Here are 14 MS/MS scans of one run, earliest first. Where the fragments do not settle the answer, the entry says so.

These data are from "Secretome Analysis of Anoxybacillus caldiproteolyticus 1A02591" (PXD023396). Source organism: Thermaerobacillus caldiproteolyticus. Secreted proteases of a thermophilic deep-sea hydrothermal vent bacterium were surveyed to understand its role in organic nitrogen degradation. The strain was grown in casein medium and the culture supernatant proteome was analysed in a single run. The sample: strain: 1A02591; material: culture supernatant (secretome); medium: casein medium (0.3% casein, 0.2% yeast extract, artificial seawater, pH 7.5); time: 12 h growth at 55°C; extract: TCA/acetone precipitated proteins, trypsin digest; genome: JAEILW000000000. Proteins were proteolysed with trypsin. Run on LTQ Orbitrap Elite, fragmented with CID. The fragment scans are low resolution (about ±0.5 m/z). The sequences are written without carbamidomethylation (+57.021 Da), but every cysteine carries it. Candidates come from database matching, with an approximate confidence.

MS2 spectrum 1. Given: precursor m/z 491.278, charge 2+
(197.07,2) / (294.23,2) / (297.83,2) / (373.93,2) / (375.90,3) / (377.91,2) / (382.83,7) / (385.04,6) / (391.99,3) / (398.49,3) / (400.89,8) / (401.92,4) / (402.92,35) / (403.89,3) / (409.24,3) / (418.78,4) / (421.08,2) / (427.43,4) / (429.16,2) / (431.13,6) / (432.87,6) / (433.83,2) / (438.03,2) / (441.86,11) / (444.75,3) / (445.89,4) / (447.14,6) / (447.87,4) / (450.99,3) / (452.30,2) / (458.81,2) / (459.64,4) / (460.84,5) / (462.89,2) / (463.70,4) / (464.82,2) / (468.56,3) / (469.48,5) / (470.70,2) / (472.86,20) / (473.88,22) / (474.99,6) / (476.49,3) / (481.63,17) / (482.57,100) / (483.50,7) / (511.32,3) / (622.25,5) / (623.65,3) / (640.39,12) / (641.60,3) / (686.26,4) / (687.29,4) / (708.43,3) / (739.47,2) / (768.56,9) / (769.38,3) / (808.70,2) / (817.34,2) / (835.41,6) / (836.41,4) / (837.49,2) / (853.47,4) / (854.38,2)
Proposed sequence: VNKENLHK (98%)
Modifications: none | Calculated mass: 980.5403 Da | Explained intensity: 36% | Bond coverage: 5 of 7 | Protein match: Biotin carboxyl carrier protein of acetyl-CoA carboxylase (HNR31_000173, A0A7V9Z3N1) | Measured neutral mass: 980.541 Da | Cleavage: one end was not made by the enzyme | Order not fixed by the main ion series: N5-H7
Fragment annotation: y4 = 511.32, y5 = 640.39, y6 = 768.56, y7 2+ = 441.86, b7 = 835.41, b2-NH3 = 197.07, p-H2O 2+ = 482.57, y6 isotope = 769.38, b7 isotope = 836.41

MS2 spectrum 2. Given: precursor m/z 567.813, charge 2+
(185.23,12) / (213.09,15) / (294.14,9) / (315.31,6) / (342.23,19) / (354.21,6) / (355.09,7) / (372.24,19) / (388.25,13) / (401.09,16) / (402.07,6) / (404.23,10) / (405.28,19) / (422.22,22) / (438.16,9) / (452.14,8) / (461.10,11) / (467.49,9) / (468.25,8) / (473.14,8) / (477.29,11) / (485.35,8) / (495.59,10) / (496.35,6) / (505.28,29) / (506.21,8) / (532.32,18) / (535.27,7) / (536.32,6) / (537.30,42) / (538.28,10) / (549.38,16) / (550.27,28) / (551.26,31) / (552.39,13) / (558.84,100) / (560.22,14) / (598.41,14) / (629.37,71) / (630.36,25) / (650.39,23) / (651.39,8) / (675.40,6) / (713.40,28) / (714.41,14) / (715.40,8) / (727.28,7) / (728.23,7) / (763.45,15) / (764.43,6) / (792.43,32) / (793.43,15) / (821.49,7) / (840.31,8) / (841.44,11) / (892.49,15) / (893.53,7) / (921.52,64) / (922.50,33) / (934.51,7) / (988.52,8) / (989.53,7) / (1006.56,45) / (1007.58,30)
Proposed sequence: KNEIIN(+0.98)QFK (99%)
Modifications: deamidation on N6 | Calculated mass: 1133.6081 Da | Explained intensity: 42% | Bond coverage: 7 of 8 | Protein match: Small ribosomal subunit protein uS15 (rpsO, A0A7V9Z4U2) | Measured neutral mass: 1133.611 Da | Order not fixed by the main ion series: F8-K9
Fragment annotation: y2 = 294.14, y3 = 422.22, y4 = 537.30, y5 = 650.39, y6 = 763.45, y7 = 892.49, y8 = 1006.56, b3 = 372.24, b4 = 485.35, b5 = 598.41, b6 = 713.40, b7 = 841.44, y3-H2O = 404.23, y3-NH3 = 405.28, b3-H2O = 354.21, b3-NH3 = 355.09, p-H2O 2+ = 558.84, y4 isotope = 538.28, y5 isotope = 651.39, b6 isotope = 714.41, y6 isotope = 764.43, y7 isotope = 893.53, y8 isotope = 1007.58

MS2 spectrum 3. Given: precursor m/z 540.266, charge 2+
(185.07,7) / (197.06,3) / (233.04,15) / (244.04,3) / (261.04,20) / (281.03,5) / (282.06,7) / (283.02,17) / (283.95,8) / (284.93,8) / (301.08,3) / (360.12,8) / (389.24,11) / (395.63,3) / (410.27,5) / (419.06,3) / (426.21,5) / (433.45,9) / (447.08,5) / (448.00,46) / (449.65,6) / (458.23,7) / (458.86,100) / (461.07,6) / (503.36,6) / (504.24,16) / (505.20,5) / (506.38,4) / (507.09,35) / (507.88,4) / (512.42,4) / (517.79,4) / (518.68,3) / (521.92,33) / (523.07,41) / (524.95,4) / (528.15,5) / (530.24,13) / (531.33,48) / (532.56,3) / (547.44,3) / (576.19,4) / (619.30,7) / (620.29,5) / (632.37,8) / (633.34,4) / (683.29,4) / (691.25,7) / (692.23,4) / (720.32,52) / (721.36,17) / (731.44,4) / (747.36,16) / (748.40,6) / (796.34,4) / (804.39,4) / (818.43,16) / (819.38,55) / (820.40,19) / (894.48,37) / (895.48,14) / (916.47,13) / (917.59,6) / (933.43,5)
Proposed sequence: YPVTN(+0.98)DIEK (99%)
Modifications: deamidation on N5 | Calculated mass: 1078.5183 Da | Explained intensity: 49% | Bond coverage: 8 of 8 | Protein match: Succinyl-diaminopimelate desuccinylase (HNR31_000615, A0A7W0BXB9) | Measured neutral mass: 1078.517 Da | Order not fixed by the main ion series: none
Fragment annotation: y3 = 389.24, y4 = 504.24, y5 = 619.30, y6 = 720.32, y7 = 819.38, y7 2+ = 410.27, y8 = 916.47, y8 2+ = 458.86, b2 = 261.04, b3 = 360.12, b5 = 576.19, b6 = 691.25, b7 = 804.39, b8 = 933.43, a2 = 233.04, p-H2O 2+ = 531.33, y4 isotope = 505.20, y6 isotope = 721.36, y7 isotope = 820.40, y8 isotope = 917.59

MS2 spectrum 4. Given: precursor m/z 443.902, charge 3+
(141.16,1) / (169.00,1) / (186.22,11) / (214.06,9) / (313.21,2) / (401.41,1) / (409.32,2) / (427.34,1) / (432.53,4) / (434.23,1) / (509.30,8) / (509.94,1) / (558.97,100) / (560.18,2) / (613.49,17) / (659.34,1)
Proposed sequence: NVVNWDEVAKR (85%)
Modifications: none | Calculated mass: 1328.6837 Da | Explained intensity: 89% | Bond coverage: 3 of 10 | Protein match: Superoxide dismutase (HNR31_000242, A0A7W0BXE2) | Measured neutral mass: 1328.684 Da | Cleavage: one end was not made by the enzyme | Order not fixed by the main ion series: N1-V2, N4-W5, D6-R11
Fragment annotation: y8 2+ = 509.30, y9 2+ = 558.97, b2 = 214.06, b5 = 613.49, a2 = 186.22

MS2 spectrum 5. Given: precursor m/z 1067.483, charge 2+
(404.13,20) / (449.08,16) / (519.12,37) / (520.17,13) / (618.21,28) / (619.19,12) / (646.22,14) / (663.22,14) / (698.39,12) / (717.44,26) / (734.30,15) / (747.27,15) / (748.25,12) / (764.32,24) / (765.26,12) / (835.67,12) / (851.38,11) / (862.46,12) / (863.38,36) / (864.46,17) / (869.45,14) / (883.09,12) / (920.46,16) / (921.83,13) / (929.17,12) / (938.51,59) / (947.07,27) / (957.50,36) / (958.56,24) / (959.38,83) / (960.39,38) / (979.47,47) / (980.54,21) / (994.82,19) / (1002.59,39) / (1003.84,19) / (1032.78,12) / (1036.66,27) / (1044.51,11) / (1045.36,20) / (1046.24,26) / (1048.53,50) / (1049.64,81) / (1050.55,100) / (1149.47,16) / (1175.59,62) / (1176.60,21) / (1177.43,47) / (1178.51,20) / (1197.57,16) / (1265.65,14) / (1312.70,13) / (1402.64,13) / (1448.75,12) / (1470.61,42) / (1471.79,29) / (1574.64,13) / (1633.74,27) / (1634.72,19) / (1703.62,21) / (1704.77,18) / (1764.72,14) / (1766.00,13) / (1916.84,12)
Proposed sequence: LQQMYGTDSMPQTAENVAK plus a sodium ion in place of a proton (+21.982 Da), site not determined (90%)
Protein match: acetyl-CoA C-acyltransferase (HNR31_001949, A0A7V9Z701) | Measured neutral mass: 2132.951 Da
Fragment annotation: y9 = 957.50, y11 = 1175.59, y12 = 1312.70, y14 = 1470.61, y15 = 1633.74, y16 = 1764.72, y16 2+ = 883.09, y17 2+ = 947.07, b8 = 959.38, b10 = 1177.43, b12 = 1402.64, b14 = 1574.64, b15 = 1703.62, b17 = 1916.84, b5-H2O = 646.22, a10 = 1149.47, y9 isotope = 958.56, b8 isotope = 960.39, y11 isotope = 1176.60, b10 isotope = 1178.51, y14 isotope = 1471.79, y15 isotope = 1634.72, b15 isotope = 1704.77

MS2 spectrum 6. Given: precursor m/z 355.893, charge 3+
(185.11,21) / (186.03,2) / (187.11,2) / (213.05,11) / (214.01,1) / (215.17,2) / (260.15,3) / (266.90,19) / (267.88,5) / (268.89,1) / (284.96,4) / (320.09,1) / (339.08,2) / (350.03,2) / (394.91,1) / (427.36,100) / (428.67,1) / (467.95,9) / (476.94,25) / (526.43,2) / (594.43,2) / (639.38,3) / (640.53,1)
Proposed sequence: IVTLIHELK (99%)
Modifications: none | Calculated mass: 1064.6594 Da | Explained intensity: 79% | Bond coverage: 4 of 8 | Protein match: acetyl-CoA C-acetyltransferase (HNR31_001210, A0A7V9Z5R7) | Measured neutral mass: 1064.657 Da | Cleavage: one end was not made by the enzyme | Order not fixed by the main ion series: T3-L4, I5-E7, L8-K9
Fragment annotation: y2 = 260.15, y5 = 639.38, y8 2+ = 476.94, b2 = 213.05, y8-H2O 2+ = 467.95, a2 = 185.11, y7 2+ or b4 = 427.36, y5 isotope = 640.53

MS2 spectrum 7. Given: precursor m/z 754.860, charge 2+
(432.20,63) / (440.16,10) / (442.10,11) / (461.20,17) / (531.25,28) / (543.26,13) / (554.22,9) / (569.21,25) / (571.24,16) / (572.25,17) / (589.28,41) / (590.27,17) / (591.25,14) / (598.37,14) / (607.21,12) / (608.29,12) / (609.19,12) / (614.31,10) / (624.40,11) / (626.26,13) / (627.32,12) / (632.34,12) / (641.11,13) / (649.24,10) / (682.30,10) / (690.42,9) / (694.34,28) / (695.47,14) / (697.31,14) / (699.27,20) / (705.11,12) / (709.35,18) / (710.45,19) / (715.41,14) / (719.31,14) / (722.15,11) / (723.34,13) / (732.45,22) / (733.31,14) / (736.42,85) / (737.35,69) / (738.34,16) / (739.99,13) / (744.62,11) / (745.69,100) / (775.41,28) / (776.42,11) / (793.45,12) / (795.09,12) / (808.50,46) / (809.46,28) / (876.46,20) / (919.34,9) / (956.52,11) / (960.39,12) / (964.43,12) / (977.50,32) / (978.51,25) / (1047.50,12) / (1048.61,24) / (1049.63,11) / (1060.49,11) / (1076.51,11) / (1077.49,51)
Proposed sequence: GSEWATTWQTVNK isolated at M+1 (90%)
Modifications: none | Calculated mass: 1506.7103 Da | Explained intensity: 36% | Bond coverage: 7 of 12 | Protein match: 2-succinyl-5-enolpyruvyl-6-hydroxy-3-cyclohexene-1-carboxylate synthase (menD, A0A7W0BZA3) | Measured neutral mass: 1507.705 Da (M+1 peak) | Order not fixed by the main ion series: G1-S2, E3-W4, T10-K13
Fragment annotation: y4 = 461.20, y5 = 589.28, y6 = 775.41, y7 = 876.46, y8 = 977.50, y9 = 1048.61, y11 2+ = 682.30, b5 = 531.25, b6 = 632.34, b8 = 919.34, b9 = 1047.50, b4-H2O = 442.10, a4 = 432.20, p-H2O 2+ = 745.69, y5 isotope = 590.27, y6 isotope = 776.42, y8 isotope = 978.51, y9 isotope = 1049.63

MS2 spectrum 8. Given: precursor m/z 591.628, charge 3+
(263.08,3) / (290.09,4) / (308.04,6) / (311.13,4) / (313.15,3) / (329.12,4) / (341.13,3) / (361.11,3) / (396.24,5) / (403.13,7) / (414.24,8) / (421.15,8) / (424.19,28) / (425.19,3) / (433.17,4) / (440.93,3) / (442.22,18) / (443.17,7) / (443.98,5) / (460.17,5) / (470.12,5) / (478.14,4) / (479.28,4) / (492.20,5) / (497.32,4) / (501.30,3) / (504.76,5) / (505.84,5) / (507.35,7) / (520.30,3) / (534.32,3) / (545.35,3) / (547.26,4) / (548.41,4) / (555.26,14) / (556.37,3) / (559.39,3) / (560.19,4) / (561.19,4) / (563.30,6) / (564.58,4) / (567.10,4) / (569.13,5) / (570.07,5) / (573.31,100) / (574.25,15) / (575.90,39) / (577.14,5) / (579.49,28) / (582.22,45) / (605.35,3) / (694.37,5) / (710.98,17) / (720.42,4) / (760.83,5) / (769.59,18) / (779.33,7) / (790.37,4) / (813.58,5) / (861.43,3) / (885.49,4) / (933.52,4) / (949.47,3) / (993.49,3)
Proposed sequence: FSTEKVEATWNFANK isolated at M+1 (30%)
Measured neutral mass: 1771.862 Da (M+1 peak)
Fragment annotation: y4 = 479.28, y6 = 779.33, y13 2+ = 769.59, b9 = 993.49

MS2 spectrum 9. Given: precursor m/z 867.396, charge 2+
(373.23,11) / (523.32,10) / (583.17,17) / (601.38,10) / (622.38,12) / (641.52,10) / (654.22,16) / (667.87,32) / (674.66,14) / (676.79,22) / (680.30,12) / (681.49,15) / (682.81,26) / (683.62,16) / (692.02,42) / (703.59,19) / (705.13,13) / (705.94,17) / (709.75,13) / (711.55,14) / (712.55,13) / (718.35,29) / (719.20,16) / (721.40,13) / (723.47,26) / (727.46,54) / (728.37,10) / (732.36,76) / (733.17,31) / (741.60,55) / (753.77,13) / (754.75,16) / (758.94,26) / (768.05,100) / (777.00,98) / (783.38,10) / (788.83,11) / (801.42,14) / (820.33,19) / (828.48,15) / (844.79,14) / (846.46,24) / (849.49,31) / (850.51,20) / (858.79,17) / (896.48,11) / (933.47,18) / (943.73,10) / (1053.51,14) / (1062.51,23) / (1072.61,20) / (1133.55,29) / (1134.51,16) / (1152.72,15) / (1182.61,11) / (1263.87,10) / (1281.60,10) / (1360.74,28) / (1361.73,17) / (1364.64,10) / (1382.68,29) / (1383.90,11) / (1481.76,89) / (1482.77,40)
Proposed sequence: AEEGTLAEIDHDTVAY (99%)
Modifications: none | Calculated mass: 1732.7792 Da | Explained intensity: 35% | Bond coverage: 8 of 15 | Protein match: Putative aldehyde dehydrogenase AldA (HNR31_001308, A0A7W0BY09) | Measured neutral mass: 1732.777 Da | Cleavage: one end was not made by the enzyme | Order not fixed by the main ion series: A1-L6, D10-D12
Fragment annotation: y7 = 820.33, y8 = 933.47, y9 = 1062.51, y10 = 1133.55, b6 = 601.38, b8 = 801.42, b12 = 1281.60, b13 = 1382.68, b13 2+ = 692.02, b14 = 1481.76, b14 2+ = 741.60, b15 2+ = 777.00, b8-H2O = 783.38, b9-H2O = 896.48, b13-H2O = 1364.64, y10 isotope = 1134.51, b14 isotope = 1482.77

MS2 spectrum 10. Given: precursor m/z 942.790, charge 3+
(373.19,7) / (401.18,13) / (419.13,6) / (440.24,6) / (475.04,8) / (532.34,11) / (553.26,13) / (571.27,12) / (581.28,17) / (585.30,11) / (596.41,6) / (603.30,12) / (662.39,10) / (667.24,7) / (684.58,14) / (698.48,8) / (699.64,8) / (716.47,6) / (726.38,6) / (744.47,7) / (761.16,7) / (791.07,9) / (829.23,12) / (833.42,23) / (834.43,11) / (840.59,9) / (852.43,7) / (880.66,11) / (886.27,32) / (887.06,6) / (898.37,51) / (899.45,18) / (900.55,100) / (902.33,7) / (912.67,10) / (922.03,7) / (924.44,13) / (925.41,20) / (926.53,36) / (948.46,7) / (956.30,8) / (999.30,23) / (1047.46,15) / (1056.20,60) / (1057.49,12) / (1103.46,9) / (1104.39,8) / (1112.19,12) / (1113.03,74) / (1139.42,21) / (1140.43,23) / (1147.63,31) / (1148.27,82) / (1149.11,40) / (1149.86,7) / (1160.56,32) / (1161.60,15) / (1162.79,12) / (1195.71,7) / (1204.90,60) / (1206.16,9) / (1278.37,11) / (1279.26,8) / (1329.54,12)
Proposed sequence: GITFIAINSN(+0.98)DVEKYPDDSPENMKK (75%); else GITFIAINSNDVEKYPDDSPEN(+0.98)MKK (15%)
Protein match: Peroxiredoxin (HNR31_002113, A0A7V9Z7E9) | Measured neutral mass: 2825.348 Da
Fragment annotation for the first candidate: y7 = 833.42, y8 = 948.46, y8 2+ = 475.04, y10 = 1160.56, y11 2+ = 662.39, y12 2+ = 726.38, y13 2+ = 791.07, y14 2+ = 840.59, y15 2+ = 898.37, y17 2+ = 999.30, y18 2+ = 1056.20, y20 2+ = 1148.27, y21 2+ = 1204.90, y22 2+ = 1278.37, y23 3+ = 886.27, b4 = 419.13, b5 = 532.34, b6 = 603.30, b7 = 716.47, b11 = 1147.63, y21-H2O 2+ = 1195.71, b4-H2O = 401.18, b6-H2O = 585.30, b9-NH3 = 900.55, y7 isotope = 834.43, y10 isotope = 1161.60

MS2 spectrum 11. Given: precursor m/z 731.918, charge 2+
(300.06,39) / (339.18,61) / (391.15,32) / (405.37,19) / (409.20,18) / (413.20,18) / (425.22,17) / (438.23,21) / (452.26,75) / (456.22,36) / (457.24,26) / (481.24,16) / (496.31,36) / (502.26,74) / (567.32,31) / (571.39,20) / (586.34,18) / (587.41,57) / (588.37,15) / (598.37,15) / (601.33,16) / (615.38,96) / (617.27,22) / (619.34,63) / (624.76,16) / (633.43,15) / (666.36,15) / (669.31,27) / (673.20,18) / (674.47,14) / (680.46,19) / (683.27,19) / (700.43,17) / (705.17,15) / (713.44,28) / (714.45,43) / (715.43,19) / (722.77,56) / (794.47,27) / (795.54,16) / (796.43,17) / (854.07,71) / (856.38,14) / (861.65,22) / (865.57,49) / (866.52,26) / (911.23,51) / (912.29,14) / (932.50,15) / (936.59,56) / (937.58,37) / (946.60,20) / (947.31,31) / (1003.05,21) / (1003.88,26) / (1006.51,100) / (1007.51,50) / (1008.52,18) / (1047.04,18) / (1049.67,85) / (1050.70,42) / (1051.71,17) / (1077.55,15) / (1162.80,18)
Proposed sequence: NNAILAANIAAHLR isolated at M+1 (99%)
Modifications: none | Calculated mass: 1460.8212 Da | Explained intensity: 29% | Bond coverage: 10 of 13 | Protein match: Pseudouridine-5'-phosphate glycosidase (psuG, A0A7W0BZ63) | Measured neutral mass: 1461.821 Da (M+1 peak) | Order not fixed by the main ion series: N2-A3, H12-R14
Fragment annotation: y3 = 425.22, y4 = 496.31, y5 = 567.32, y6 = 680.46, y7 = 794.47, y8 = 865.57, y9 = 936.59, y10 = 1049.67, y11 = 1162.80, y13 2+ = 674.47, b3 = 300.06, b4 = 413.20, p-H2O 2+ = 722.77, y7 isotope = 795.54, y8 isotope = 866.52, y9 isotope = 937.58, y10 isotope = 1050.70

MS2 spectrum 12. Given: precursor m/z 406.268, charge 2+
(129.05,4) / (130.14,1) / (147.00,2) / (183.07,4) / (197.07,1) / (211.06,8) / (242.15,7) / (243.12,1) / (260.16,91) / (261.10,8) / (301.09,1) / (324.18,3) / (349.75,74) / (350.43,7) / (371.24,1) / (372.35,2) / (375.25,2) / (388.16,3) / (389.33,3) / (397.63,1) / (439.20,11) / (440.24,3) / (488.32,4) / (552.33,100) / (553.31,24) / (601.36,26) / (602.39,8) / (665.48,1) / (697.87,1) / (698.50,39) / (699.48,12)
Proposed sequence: IPLLDLK (99%)
Modifications: none | Calculated mass: 810.5215 Da | Explained intensity: 90% | Bond coverage: 6 of 6 | Protein match: 2,3,4,5-tetrahydropyridine-2,6-dicarboxylate N-acetyltransferase (dapH, A0A7W0BY22) | Measured neutral mass: 810.521 Da | Cleavage: one end was not made by the enzyme | Order not fixed by the main ion series: none
Fragment annotation: y1 = 147.00, y2 = 260.16, y3 = 375.25, y4 = 488.32, y5 = 601.36, y6 = 698.50, y6 2+ = 349.75, b2 = 211.06, b3 = 324.18, b5 = 552.33, b6 = 665.48, y1-H2O = 129.05, y2-H2O = 242.15, a2 = 183.07, b5 isotope = 553.31, y5 isotope = 602.39, y6 isotope = 699.48

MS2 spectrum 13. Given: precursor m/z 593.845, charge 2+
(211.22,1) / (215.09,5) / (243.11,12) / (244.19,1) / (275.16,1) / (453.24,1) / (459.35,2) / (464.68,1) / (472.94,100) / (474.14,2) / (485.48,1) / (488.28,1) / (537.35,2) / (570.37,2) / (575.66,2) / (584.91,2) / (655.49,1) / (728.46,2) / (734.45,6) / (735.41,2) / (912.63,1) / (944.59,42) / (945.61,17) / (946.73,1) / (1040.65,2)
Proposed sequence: IEPLFQALQK (99%)
Modifications: none | Calculated mass: 1185.6758 Da | Explained intensity: 91% | Bond coverage: 5 of 9 | Protein match: Flavin reductase (DIM6/NTAB) family NADH-FMN oxidoreductase RutF (HNR31_000902, A0A7V9Z500) | Measured neutral mass: 1185.675 Da | Cleavage: one end was not made by the enzyme | Order not fixed by the main ion series: I1-E2, P3-L4, F5-Q6, A7-L8
Fragment annotation: y2 = 275.16, y4 = 459.35, y6 = 734.45, y8 = 944.59, y8 2+ = 472.94, b2 = 243.11, b6 = 728.46, b9 = 1040.65, y5-NH3 = 570.37, a2 = 215.09, y6 isotope = 735.41, y8 isotope = 945.61

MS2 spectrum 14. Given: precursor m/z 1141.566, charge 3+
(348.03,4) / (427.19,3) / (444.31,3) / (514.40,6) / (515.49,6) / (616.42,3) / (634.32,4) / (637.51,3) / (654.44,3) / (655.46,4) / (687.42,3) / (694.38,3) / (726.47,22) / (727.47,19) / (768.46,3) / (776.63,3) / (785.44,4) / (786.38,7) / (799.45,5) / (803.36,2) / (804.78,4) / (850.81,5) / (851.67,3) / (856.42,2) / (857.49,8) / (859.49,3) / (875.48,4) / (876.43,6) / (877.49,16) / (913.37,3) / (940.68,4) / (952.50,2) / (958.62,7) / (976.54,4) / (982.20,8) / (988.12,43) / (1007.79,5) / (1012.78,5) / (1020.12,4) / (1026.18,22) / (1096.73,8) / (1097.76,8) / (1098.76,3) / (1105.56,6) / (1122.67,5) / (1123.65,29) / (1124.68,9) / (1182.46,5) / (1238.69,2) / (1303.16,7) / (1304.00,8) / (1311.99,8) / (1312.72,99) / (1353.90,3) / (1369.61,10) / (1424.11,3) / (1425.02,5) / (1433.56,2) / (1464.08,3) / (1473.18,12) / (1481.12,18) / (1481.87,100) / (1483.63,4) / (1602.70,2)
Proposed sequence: AFELPQLPYAYDALEPHIDKETMN(+0.98)IHHTK (65%)
Measured neutral mass: 3421.676 Da
Fragment annotation: y22 2+ = 1312.72, y23 2+ = 1369.61, y25 2+ = 1481.87, y25 3+ = 988.12, y27 2+ = 1602.70, b3 = 348.03, b7 = 799.45, y8 or y25-H2O 3+ = 982.20, b18-H2O 2+ or y26 3+ = 1026.18, y25-NH3 2+ or y25-H2O 2+ = 1473.18